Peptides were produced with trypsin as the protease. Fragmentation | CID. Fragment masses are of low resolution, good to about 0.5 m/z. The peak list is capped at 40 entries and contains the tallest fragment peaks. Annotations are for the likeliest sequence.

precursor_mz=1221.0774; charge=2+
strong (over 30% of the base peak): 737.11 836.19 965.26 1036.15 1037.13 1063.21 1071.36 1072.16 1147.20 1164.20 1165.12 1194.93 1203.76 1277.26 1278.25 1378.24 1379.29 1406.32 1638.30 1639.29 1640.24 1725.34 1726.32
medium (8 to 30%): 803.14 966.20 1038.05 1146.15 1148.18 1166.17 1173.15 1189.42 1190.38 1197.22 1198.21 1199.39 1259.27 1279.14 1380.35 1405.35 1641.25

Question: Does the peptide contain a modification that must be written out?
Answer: Yes, as follows: carbamidomethylation on C18.

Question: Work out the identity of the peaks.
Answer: y6 (737.11); y7 +V (836.19); y8 +E (965.26); y9 +A (1036.15); y10 +Q (1164.20); y12 +TL (1378.24); y14 +PY (1638.30); y15 +S (1725.34); y19²⁺ (1071.36); b7 (803.14); b9 +PY (1063.21); b12 +TLQ (1405.35); b10-H2O or y10-H2O (1146.15); b11-H2O or y11-H2O (1259.27); y11 or b11 (1277.26); y8 13C (966.20); y9 13C (1037.13); y10 13C (1165.12); y14 13C (1639.29)

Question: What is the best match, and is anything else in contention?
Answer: WLATDESPYTLQAEVNHC[Carbamidomethyl]PPI
Est. probability: 99%

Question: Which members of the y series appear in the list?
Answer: y6, y7, y8, y9, y10, y12, y14, y15 and y19.